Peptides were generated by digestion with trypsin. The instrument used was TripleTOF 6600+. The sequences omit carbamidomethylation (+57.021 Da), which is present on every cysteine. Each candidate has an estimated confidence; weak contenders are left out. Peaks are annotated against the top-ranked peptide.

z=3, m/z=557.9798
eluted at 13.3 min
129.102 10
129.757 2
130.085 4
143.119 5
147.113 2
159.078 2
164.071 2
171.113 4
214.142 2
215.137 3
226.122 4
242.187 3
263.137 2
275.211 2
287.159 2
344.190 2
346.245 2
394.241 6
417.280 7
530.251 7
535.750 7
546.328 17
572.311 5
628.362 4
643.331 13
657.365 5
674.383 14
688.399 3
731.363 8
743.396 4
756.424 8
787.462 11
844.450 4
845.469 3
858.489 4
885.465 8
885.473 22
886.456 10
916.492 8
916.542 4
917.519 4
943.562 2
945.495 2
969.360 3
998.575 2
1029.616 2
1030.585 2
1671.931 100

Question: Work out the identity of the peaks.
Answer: y1 +K (147.113) | y2 +K (275.211) | y3 +A (346.245) | y4 +A (417.280) | y5 +E (546.328) | y6 +Q (674.383) | y7 +I (787.462) | y7^2+ (394.241) | y8 +E (916.492) | b2 +TG (159.078) | b5 +DKQ (530.251) | b6 +I (643.331) | b7 +L (756.424) | b8 +E (885.465) | y1-18 (129.102) | y1-17 (130.085) | y6-17 (657.365) | prec (1671.931)

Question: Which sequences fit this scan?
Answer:
* TGDKQILEIQEAAKK	secure

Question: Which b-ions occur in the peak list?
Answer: b2, b5, b6, b7 and b8.